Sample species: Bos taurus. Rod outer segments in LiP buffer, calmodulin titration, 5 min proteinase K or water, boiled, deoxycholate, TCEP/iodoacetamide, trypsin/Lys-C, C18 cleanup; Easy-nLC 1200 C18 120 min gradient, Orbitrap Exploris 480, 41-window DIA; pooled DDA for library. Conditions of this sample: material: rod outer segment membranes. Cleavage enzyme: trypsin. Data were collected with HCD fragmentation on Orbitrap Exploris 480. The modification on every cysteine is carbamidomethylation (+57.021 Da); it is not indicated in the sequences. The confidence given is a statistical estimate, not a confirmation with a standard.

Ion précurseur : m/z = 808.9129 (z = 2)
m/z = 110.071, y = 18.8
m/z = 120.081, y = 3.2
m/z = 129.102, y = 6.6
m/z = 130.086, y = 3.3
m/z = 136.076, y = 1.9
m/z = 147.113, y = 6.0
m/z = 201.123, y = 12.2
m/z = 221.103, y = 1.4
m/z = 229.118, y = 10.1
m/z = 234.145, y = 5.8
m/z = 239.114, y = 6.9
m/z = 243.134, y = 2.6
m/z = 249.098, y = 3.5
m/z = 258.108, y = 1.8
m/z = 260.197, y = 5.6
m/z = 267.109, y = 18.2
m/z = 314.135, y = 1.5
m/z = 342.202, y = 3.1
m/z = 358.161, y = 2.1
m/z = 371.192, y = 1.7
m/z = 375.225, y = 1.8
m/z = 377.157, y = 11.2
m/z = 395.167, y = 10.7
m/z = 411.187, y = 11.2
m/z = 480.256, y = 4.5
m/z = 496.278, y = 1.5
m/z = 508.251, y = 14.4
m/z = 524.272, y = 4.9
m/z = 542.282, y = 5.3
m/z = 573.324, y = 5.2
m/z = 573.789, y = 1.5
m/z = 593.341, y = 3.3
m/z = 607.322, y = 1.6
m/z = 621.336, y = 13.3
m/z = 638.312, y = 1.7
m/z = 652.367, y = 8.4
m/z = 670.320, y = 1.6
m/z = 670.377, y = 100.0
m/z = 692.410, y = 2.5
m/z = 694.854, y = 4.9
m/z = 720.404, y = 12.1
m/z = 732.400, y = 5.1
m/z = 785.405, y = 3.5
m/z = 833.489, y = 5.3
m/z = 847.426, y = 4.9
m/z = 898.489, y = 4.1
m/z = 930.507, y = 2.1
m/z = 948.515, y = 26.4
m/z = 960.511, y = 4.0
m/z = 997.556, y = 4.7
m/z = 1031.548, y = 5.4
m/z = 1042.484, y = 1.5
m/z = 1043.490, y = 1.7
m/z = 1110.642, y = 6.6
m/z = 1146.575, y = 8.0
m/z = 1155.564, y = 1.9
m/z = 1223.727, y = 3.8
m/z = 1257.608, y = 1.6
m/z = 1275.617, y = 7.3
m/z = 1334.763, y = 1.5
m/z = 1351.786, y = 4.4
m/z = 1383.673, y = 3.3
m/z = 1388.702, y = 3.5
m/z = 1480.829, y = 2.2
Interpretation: DILEDAIDNRLDSK
Estimated confidence: 0.99
Calculated mass: 1615.8053 Da
Error: +3.7 ppm
Share of listed intensity explained: 23%
Source protein: Syntaxin-binding protein 3 (STXBP3, A3KMZ0)
Taxon: Bos taurus
Observed mass: 1615.811 Da
Order taken from the database: D1-I2, N9-R10, L11-D12
Peaks accounted for: 201.12 a2 | 229.12 b2 | 1146.58 y10 | 1275.62 y11 | 129.10 y1-H2O | 147.11 y1 | 234.15 y2 | 1031.55 y9 | 732.40 y6 | 847.43 y7 | 694.85 y12^2 | 960.51 y8 | 1388.70 y12 | 1383.67 b12 | 130.09 y1-NH3 | 342.20 b3 | 358.16 int(LED) | 1155.56 b10 | 638.31 y11^2 | 1257.61 y11-H2O | 573.79 y10^2
Probable co-eluting peptide: HEQILVLDPPTDLK [z=2] - 260.20 y2 | 267.11 b2 | 375.23 y3 | 395.17 b3 | 508.25 b4 | 573.32 y5 | 621.34 b5 | 670.38 y6 | 720.40 b6 | 785.41 y7 | 833.49 b7 | 898.49 y8 | 948.52 b8 | 997.56 y9 | 1110.64 y10 | 1223.73 y11 | 1351.79 y12 | 1480.83 y13